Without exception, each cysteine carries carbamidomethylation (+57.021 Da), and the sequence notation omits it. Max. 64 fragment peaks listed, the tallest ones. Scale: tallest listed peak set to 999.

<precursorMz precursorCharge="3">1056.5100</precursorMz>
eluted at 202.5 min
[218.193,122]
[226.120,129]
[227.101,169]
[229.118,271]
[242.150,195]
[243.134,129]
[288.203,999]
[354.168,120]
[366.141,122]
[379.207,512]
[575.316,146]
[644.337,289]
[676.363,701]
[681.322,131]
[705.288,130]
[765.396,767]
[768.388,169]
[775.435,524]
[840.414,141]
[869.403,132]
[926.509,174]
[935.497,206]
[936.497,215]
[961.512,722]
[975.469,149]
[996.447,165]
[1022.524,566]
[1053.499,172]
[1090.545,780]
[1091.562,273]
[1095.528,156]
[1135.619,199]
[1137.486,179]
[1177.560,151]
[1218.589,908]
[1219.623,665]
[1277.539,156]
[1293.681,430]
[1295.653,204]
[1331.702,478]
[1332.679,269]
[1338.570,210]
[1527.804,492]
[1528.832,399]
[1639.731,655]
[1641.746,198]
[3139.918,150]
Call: STLEGRPSAYN[Deamidated]FDNSPVLQEWVTATDIR
Match probability: 85%
Other contenders: none
PTMs: deamidation on N11; Molecular formula: C139H211N37O48; Monoisotopic mass: 3166.5207 Da; Precursor error: -4.0 ppm; Matched intensity: 51%; Bonds covered: 13 of 27; Precursor neutral mass: 3166.508 Da; Order not fixed by the main ion series: S1-R6, P7-Y10, F12-S15, A24-D26, I27-R28
Fragment ions: 288.203 y2 | 1218.589 y10 | 1090.545 y9 | 961.512 y8 | 676.363 y6 | 775.435 y7 | 379.207 y7-H2O^2 | 1527.804 y13 | 1331.702 y11 | 644.337 b6 | 229.118 int(DI) | 242.150 int(LQ) | 1053.499 y18^2 | 1177.560 b11 | 975.469 b18^2 | 575.316 y5 | 869.403 b16^2 | 243.134 int(LE)

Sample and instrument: The origin of the sample is Homo sapiens. Experimental condition: material: saphenous vein tissue; clinical group: normal saphenous vein; extract: 4 M guanidine hydrochloride extract. The peptide ions were fragmented by HCD.